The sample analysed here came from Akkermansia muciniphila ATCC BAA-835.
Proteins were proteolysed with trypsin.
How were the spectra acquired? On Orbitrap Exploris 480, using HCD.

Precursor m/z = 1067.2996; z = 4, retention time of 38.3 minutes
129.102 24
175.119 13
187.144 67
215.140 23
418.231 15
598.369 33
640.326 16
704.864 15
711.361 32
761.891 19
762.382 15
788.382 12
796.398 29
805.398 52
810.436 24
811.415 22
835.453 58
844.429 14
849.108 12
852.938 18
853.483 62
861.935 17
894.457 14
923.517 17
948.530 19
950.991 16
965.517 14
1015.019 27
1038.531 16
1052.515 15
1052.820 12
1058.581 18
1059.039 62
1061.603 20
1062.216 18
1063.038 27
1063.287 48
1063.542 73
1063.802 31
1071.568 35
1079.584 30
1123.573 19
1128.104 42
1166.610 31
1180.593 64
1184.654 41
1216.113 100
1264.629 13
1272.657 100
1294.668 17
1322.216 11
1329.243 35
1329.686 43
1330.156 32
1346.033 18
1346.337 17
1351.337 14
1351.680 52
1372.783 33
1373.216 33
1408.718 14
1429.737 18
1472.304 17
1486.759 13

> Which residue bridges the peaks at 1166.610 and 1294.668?
The residue matching the gap of 128.058 is glutamine (Q), residue mass 128.059.

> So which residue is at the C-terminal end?
R, that is, arginine.

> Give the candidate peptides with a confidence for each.
TIGAVRPSAPESQNNSLLANEGMYTKKELQDLVAYCKAR
Reliability: 0.99

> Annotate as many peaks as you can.
mz,ion
175.119,y_1
640.326,y_5
711.361,y_6
810.436,y_7
923.517,y_8
1038.531,y_9
1059.039,y_18++
1123.573,y_19++
1180.593,y_20++
1216.113,y_21++
1272.657,y_22++
1486.759,y_26++
1351.337,y_37+++
215.140,b_2
598.369,b_6
853.483,b_9
1079.584,b_11
1166.610,b_12
1294.668,b_13
1408.718,b_14
704.864,b_14++
761.891,b_15++
805.398,b_16++
861.935,b_17++
1429.737,b_27++
796.398,b_16-H2O++
852.938,b_17-H2O++
187.144,a_2
1063.038,parent-NH3++++
1063.287,parent-NH3++++ iso1
1063.542,parent-NH3++++ iso2
1351.680,y_37+++ iso1

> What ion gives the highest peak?
You are looking at y_21++ at m/z 1216.113, which corresponds to the last 21 residues (ANEGMYTKKELQDLVAYCKAR), charge 2+.